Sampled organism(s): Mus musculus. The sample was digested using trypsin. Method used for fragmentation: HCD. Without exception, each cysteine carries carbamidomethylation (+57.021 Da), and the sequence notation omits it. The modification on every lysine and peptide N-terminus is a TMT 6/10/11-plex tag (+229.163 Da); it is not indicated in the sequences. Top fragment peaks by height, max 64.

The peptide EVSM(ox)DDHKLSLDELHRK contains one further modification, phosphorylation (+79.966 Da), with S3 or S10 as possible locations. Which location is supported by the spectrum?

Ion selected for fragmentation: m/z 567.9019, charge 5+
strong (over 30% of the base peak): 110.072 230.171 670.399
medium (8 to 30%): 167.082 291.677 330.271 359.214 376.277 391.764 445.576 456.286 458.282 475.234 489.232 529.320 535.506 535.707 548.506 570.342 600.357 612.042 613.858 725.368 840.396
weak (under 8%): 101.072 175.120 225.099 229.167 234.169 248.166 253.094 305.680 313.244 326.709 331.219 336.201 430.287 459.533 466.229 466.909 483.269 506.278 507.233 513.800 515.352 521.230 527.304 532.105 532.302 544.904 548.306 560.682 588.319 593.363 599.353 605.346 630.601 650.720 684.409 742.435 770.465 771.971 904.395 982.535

Site assignment: S3 (EVS(ph)M(ox)DDHKLSLDELHRK). Localization to S3 is in line with y11 3+ at 612.042, y8 2+ at 613.858 and y9 2+ at 670.399; localization to S10 is not.

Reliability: 99%
Ions assigned: Imm-H at 110.07 | internal DH-CO at 225.10 | whole tag at 230.17 | internal DH at 253.09 | y3-NH3 2+ at 326.71 | a1 at 331.22 | b1 at 359.21 | y1 at 376.28 | y4 2+ at 391.76 | a2 at 430.29 | y5 2+ at 456.29 | b2 at 458.28 | y6 2+ at 513.80 | y2-NH3 at 515.35 | b7-H3PO4 2+ at 521.23 | b3-H3PO4 at 527.30 | parent-H3PO4 5+ at 548.31 | parent-H3PO4 5+ iso1 at 548.51 | y7 2+ at 570.34 | y8-NH3 2+ at 605.35 | y11 3+ at 612.04 | y8 2+ at 613.86 | y9 2+ at 670.40 | b10-NH3 2+ at 840.40 | b6-H3PO4 at 904.40